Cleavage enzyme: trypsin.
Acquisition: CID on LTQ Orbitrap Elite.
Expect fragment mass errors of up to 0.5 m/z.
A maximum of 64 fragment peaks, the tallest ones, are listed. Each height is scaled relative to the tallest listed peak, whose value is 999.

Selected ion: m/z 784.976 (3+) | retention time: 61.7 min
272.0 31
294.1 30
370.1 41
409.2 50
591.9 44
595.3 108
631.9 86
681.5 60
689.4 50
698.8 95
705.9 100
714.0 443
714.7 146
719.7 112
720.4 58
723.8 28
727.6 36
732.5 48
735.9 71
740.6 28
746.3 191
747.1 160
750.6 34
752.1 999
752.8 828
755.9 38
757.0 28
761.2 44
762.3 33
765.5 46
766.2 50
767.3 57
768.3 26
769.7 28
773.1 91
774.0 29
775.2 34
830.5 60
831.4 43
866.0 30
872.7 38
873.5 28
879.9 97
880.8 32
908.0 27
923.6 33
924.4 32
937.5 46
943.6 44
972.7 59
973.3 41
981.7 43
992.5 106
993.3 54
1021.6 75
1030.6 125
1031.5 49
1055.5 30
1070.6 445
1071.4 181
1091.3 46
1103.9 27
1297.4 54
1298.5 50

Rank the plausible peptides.
1. RNVPQEES(+79.97)LEDS(+79.97)DVDADFK, highly likely

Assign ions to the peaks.
294.1 = y_2 | 409.2 = y_3 | 1091.3 = y_9 | 992.5 = y_16++ | 370.1 = b_3 | 631.9 = b_10++ | 689.4 = b_11++ | 773.1 = b_12++ | 937.5 = b_15++ | 1030.6 = b_17++ | 1103.9 = b_18++ | 766.2 = y_13-H3PO4++ | 723.8 = b_12-H3PO4++ | 981.7 = b_17-H3PO4++ | 595.3 = y_5 or b_5 | 879.9 = y_14++ or b_14++ | 752.1 = p-H3PO4+++

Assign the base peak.
m/z 752.1: p-H3PO4+++, the whole peptide after loss of phosphoric acid.

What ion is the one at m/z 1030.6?
The ion observed at m/z 1030.6 is b_17++. It represents the first 17 residues (RNVPQEESLEDSDVDAD), charge 2+.